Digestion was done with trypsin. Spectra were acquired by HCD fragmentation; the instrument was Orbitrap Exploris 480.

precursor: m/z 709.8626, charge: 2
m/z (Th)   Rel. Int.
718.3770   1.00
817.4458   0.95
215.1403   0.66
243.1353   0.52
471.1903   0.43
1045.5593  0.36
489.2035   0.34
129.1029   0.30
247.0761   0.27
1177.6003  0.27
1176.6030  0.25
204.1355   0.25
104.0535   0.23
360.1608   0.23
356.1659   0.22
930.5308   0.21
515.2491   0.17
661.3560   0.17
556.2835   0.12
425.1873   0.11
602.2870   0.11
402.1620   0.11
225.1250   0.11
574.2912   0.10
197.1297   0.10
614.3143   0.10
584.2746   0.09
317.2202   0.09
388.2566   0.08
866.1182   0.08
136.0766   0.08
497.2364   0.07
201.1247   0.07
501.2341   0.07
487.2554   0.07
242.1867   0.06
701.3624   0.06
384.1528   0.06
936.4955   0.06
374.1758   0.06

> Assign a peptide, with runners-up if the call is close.
* ELMDIVGGSEALKG - fairly confident

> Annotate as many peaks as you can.
204.1355 -> y2+, 317.2202 -> y3+, 388.2566 -> y4+, 661.3560 -> y7+, 718.3770 -> y8+, 817.4458 -> y9+, 930.5308 -> y10+, 1045.5593 -> y11+, 1176.6030 -> y12+, 243.1353 -> b2+, 374.1758 -> b3+, 489.2035 -> b4+, 602.2870 -> b5+, 701.3624 -> b6+, 225.1250 -> b2-H2O+, 356.1659 -> b3-H2O+, 471.1903 -> b4-H2O+, 584.2746 -> b5-H2O+, 215.1403 -> a2+, 574.2912 -> a5+, 242.1867 -> internal-LK, 247.0761 -> internal-MD, 360.1608 -> internal-LMD, 104.0535 -> Imm-M, 1177.6003 -> y12+ 13C

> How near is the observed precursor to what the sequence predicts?
The calculated m/z is 709.8634, so the error is -1.2 ppm.

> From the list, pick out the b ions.
b2, b3, b4, b5 and b6.